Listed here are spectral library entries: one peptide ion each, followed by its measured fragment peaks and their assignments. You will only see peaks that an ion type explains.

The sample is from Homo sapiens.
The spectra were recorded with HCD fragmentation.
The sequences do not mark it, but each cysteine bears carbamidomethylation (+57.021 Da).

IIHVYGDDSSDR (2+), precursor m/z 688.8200
110.07 : 10 "Imm-H"
175.12 : 6 "y1"
199.18 : 7 "a2"
209.14 : 6 "HV-CO internal"
227.17 : 3 "b2"
237.13 : 12 "HV internal"
251.15 : 2 "IH internal"
346.22 : 2 "b3-H2O"
350.22 : 2 "IHV internal"
364.23 : 45 "b3"
400.20 : 1 "HVY internal"
435.31 : 4 "a4"
463.30 : 26 "b4"
464.21 : 9 "y4"
566.73 : 1 "y10-H2O^2"
575.74 : 100 "y10^2"
579.24 : 7 "y5"
598.37 : 2 "a5"
626.37 : 8 "b5"
632.28 : 7 "y11^2"
679.82 : 3 "precursor-H2O^2"
680.31 : 3 "precursor-NH3^2"
683.39 : 1 "b6"
694.26 : 3 "y6"
751.28 : 21 "y7"
798.42 : 2 "b7"
913.44 : 2 "b8"
914.35 : 62 "y8"
1013.41 : 34 "y9"
1150.47 : 11 "y10"
Certainty: 0.90

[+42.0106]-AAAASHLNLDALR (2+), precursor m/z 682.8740
110.07 : 19 "Imm-H"
175.12 : 31 "y1"
185.09 : 73 "b2"
225.10 : 13 "SH internal"
228.14 : 18 "a3"
251.15 : 6 "HL internal"
256.13 : 100 "b3"
327.17 : 45 "b4"
359.24 : 62 "y3"
396.19 : 6 "b5-H2O"
414.20 : 15 "b5"
474.27 : 16 "y4"
476.28 : 57 "y8^2"
519.79 : 42 "y9^2"
523.27 : 9 "a6"
533.25 : 18 "b6-H2O"
551.26 : 29 "b6"
555.31 : 23 "y10^2"
587.36 : 15 "y5"
590.83 : 30 "y11^2"
626.35 : 24 "y12^2"
664.34 : 20 "b7"
673.87 : 22 "precursor-H2O^2"
701.40 : 72 "y6"
778.39 : 8 "b8"
814.48 : 89 "y7"
891.48 : 8 "b9"
951.54 : 66 "y8"
1006.50 : 22 "b10"
1020.56 : 7 "y9-H2O"
1038.58 : 93 "y9"
1077.54 : 7 "b11"
1109.62 : 54 "y10"
1180.65 : 11 "y11"
Certainty: 0.99